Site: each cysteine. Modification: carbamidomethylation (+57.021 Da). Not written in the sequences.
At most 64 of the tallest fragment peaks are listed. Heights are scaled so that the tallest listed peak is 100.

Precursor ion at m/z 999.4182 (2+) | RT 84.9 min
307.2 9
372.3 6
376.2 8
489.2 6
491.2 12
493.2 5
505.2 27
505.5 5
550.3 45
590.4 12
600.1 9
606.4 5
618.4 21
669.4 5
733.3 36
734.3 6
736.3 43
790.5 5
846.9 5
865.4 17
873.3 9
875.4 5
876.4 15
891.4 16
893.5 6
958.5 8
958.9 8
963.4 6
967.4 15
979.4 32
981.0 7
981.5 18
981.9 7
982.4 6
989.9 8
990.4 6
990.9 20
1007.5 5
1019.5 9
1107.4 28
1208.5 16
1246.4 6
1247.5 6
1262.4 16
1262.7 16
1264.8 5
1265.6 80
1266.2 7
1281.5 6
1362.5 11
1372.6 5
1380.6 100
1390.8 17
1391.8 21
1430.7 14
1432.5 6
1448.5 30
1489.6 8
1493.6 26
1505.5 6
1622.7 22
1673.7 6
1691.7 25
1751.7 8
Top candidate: M(+15.99)VEEIDGTQNEWGWCK
Certainty: high
Modified residues: oxidation on M1 | Monoisotopic mass: 1996.8295 Da | Precursor mass error: -3.8 ppm | Bonds covered: 13 of 15 | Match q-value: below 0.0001
Fragment ions: y2 (307.2) | y3 (493.2) | y4 (550.3) | y5 (736.3) | y6 (865.4) | y7 (979.4) | y8 (1107.4) | y9 (1208.5) | y10 (1265.6) | y11 (1380.6) | y12 (1493.6) | y13 (1622.7) | y14 (1751.7) | y14²⁺ (876.4) | b3 (376.2) | b4 (505.2) | b5 (618.4) | b6 (733.3) | b7 (790.5) | b8 (891.4) | b9 (1019.5) | b11 (1262.4) | b12 (1448.5) | b13 (1505.5) | b14 (1691.7) | y10-H2O (1247.5) | y11-H2O (1362.5) | b8-H2O (873.3) | b12-H2O (1430.7) | b14-H2O (1673.7) | a5 (590.4) | parent-H2O²⁺ (990.4) | b6 isotope (734.3)

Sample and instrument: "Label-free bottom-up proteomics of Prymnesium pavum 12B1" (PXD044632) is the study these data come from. Organism(s): Prymnesium parvum. Experimental condition: strain: 12B1; material: lyophilized cell pellet; extract: tryptic peptides (urea/SDS lysate). Digested with trypsin. The peptide ions were fragmented by CID; the mass spectrometer was Orbitrap Fusion. Fragments were measured at unit resolution, so match them within 0.5 m/z.